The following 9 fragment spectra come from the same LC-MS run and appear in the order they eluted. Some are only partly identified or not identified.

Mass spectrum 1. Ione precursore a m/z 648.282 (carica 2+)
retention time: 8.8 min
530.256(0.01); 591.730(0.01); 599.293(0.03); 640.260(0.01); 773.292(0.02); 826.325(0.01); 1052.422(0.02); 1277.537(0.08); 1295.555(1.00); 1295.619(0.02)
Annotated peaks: 1295.555: p | 599.293: p-98^2+ | 1052.422: y8 | 826.325: y6
Interpretation: SRPEPSY[+79.9663]HSR
Match probability: 0.30
Other possibilities: SRPEPSYHS[+79.9663]R (0.15); SRPEPS[+79.9663]YHSR (0.10); another sequence or form (0.45)

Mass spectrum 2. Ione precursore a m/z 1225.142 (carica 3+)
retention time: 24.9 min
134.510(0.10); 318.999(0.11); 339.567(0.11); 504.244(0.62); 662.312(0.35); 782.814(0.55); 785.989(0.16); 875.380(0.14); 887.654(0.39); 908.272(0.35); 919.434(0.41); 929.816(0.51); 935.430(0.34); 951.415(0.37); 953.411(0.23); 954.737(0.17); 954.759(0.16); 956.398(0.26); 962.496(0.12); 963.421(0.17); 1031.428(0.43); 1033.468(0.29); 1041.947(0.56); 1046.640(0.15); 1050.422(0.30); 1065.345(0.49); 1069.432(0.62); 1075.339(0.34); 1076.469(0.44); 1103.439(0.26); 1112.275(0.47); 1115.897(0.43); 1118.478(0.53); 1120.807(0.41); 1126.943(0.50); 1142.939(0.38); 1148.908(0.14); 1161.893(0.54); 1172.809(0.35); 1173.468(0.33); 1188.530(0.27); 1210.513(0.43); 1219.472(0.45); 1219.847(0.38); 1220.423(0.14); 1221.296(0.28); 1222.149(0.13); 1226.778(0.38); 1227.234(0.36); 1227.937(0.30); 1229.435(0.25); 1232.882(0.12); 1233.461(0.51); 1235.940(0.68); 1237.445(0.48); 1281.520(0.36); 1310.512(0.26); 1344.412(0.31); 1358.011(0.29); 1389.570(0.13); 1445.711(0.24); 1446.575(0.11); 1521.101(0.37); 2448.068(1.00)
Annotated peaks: no ion series assigned
Interpretation: unassigned

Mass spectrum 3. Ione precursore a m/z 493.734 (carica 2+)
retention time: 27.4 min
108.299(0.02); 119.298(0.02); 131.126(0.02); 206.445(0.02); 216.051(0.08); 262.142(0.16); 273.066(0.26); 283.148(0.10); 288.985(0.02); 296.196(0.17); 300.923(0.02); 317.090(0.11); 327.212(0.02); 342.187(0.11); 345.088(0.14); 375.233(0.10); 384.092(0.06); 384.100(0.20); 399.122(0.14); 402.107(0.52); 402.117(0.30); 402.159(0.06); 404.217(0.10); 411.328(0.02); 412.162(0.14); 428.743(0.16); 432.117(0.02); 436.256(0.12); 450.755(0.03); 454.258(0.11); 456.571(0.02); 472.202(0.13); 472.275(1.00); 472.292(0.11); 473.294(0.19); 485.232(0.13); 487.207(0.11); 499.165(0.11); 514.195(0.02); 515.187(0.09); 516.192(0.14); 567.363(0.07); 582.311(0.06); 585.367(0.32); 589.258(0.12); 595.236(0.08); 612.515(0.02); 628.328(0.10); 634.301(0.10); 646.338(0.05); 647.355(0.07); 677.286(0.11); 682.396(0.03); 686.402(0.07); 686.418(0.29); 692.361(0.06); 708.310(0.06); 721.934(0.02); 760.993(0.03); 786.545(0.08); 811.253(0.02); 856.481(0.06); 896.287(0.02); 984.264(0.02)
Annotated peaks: 472.275: y4 | 402.107: b3 | 585.367: y5 | 273.066: a2 | 262.142: y2 | 454.258: y4-18 | 515.187: b4 | 686.402: y6 | 384.092: b3-18
Interpretation: GY[+79.9663]TIPLDK
Match probability: 0.98
Mods: phosphorylation on Y2; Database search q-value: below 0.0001; From protein: SNW domain-containing protein 1 (SNW1, Q13573)

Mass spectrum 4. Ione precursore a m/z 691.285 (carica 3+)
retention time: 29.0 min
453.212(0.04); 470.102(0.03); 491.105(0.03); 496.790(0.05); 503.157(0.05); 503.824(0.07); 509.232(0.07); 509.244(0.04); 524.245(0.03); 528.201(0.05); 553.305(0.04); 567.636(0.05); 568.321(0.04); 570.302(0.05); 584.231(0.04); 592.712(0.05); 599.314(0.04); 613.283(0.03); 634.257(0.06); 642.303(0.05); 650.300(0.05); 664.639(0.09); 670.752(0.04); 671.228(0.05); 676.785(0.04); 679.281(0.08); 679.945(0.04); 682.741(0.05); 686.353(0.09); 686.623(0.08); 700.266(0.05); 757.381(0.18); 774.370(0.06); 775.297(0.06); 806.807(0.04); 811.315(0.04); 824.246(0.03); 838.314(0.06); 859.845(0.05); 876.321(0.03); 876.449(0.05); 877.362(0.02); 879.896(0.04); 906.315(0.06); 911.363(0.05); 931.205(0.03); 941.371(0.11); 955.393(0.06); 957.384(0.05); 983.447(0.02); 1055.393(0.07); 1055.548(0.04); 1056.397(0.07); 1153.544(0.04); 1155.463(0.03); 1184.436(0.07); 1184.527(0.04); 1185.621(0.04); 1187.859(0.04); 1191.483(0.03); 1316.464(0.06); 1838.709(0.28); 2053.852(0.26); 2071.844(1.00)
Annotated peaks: 2071.844: p | 1838.709: b14 | 757.381: y7 | 686.353: y6 | 1056.397: b7 13C | 509.232: y9^2+ | 1055.393: b7 | 1184.436: b8 | 528.201: b7^2+ | 911.363: b14-17^2+ | 592.712: b8^2+ | 811.315: b5 | 599.314: y5 | 453.212: internal-SHLD
Interpretation: YRTFY[+79.9663]EDEMASHLDSK
Match probability: 0.60
Other possibilities: Y[+79.9663]RTFYEDEMASHLDSK (0.25)
From protein: A-kinase anchor protein 8-like (AKAP8L, Q9ULX6)

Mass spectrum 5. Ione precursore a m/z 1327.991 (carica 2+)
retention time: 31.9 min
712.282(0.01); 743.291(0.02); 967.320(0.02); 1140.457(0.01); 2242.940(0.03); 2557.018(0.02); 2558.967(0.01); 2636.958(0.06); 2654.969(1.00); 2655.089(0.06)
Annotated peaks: 2654.969: p | 743.291: y7 | 967.320: y9
Interpretation: GFGDGYNGYGGGPGGGNFGGS[+79.9663]PGY[+79.9663]GGGR
Match probability: 0.50
Other possibilities: another sequence or form (0.50)

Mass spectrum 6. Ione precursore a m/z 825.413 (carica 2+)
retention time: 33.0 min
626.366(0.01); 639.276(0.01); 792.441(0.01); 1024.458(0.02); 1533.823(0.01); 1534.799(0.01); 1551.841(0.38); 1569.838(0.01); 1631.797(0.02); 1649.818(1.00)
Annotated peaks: 1649.818: p | 1024.458: y8 | 1534.799: y12 | 626.366: b5 | 792.441: b7-98 | 639.276: b10^2+
Interpretation: DIIRQPS[+79.9663]EEEIIK
Match probability: 0.90
Mods: phosphorylation on S7; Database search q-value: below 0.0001; From protein: Astrocytic phosphoprotein PEA-15 (PEA15, Q15121)

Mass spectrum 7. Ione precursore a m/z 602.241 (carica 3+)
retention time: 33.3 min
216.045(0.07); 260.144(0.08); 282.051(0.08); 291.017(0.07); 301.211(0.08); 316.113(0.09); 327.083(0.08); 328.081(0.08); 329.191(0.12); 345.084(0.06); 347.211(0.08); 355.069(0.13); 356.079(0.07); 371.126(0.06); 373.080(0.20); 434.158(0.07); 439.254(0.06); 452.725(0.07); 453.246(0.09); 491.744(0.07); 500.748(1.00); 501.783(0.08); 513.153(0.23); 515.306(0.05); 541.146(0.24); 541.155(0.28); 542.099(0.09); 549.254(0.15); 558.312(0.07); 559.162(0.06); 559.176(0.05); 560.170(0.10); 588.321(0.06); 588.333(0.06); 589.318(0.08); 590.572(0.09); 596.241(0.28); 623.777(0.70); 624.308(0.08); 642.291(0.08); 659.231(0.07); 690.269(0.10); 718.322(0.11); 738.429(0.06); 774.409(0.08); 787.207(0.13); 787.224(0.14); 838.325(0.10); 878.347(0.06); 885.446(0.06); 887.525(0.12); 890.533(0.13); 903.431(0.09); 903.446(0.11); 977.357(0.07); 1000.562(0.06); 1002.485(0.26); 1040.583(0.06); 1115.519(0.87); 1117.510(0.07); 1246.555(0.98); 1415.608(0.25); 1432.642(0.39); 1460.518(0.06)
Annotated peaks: 500.748: y9^2+ | 1246.555: y11 | 1115.519: y10 | 623.777: y11^2+ | 1432.642: y12 | 596.241: p-18^3+ | 1415.608: y12-17 | 541.146: b3-18 | 373.080: b2 | 549.254: y10-18^2+ | 787.224: b5-18 | 355.069: b2-18 | 329.191: y3 | 838.325: y13^2+ | 903.431: y8 | 316.113: internal-EGE | 260.144: internal-MK | 491.744: y9-18^2+ | 345.084: a2 | 559.162: b3 | 588.333: y5
Interpretation: EY[+79.9663]WMDPEGEMKPGR
Match probability: 0.99
Mods: phosphorylation on Y2; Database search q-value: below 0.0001; From protein: Activated RNA polymerase II transcriptional coactivator p15 (SUB1, P53999)

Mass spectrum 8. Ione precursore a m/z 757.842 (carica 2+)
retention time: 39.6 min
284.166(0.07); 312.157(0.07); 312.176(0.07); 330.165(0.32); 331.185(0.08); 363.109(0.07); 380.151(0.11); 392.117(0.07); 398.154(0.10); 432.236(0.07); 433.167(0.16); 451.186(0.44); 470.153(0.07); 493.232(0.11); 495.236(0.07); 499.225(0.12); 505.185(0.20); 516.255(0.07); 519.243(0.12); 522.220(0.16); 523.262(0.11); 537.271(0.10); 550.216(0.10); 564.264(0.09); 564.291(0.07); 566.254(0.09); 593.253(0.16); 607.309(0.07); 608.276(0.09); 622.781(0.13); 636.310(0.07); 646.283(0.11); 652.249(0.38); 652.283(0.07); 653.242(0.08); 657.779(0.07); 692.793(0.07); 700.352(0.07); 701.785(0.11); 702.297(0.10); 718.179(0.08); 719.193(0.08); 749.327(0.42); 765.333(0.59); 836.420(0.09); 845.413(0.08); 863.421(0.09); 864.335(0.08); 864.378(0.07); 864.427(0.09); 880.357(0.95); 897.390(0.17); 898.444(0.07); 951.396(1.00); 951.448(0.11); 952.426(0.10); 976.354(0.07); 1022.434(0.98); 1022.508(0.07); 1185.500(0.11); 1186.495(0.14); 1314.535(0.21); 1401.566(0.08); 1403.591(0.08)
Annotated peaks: 951.396: y7 | 1022.434: y8 | 880.357: y6 | 765.333: y5 | 451.186: internal-SEYA | 749.327: p-17^2+ | 652.249: y4 | 330.165: b3 | 1314.535: y10 | 505.185: y3 | 593.253: y9^2+ | 1186.495: y9 13C | 1185.500: y9 | 493.232: b4 | 864.427: b8 13C | 564.264: b5 | 863.421: b8 | 1401.566: y11 | 845.413: b8-18 | 657.779: y10^2+ | 312.157: b3-18
Interpretation: ISEYAADIFY[+79.9663]SR
Match probability: 0.90
Mods: phosphorylation on Y10; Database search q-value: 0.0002; From protein: Ubiquitin carboxyl-terminal hydrolase 48 (USP48, Q86UV5)

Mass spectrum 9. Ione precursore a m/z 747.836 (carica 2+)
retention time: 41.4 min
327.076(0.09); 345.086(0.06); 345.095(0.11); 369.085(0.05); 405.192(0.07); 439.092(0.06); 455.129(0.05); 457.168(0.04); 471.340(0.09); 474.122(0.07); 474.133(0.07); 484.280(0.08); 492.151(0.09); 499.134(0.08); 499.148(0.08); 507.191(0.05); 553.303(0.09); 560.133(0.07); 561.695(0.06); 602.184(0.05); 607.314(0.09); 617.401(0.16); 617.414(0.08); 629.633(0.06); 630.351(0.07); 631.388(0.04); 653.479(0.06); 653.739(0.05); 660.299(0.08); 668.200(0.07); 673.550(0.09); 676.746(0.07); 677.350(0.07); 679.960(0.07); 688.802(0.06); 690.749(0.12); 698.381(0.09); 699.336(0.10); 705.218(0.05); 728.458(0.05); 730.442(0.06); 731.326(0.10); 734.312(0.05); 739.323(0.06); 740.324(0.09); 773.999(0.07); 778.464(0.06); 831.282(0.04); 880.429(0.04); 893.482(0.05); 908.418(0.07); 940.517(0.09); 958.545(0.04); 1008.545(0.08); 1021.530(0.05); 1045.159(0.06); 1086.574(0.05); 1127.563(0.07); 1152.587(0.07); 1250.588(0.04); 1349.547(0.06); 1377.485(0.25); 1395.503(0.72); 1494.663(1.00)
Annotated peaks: 1494.663: p | 617.401: y5 | 327.076: b2-18 | 474.122: b3 | 739.323: p-17^2+ | 688.802: y10-17^2+ | 345.086: b2 | 602.184: b4 | 1086.574: y9-64 | 893.482: y7 | 1021.530: y8
Interpretation: TY[+79.9663]EQM[+15.9949]EFPLLK
Match probability: 0.90
Mods: phosphorylation on Y2 and oxidation on M5; From protein: Activity-dependent neuroprotector homeobox protein (ADNP, Q9H2P0)

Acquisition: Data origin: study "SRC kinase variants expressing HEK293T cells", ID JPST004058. organism=Homo sapiens. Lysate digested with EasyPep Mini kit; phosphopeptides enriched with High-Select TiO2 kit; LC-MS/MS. The sample: strain: HEK293T; material: cell lysate; extract: TiO2 phosphopeptide enrichment. The digesting enzyme was trypsin.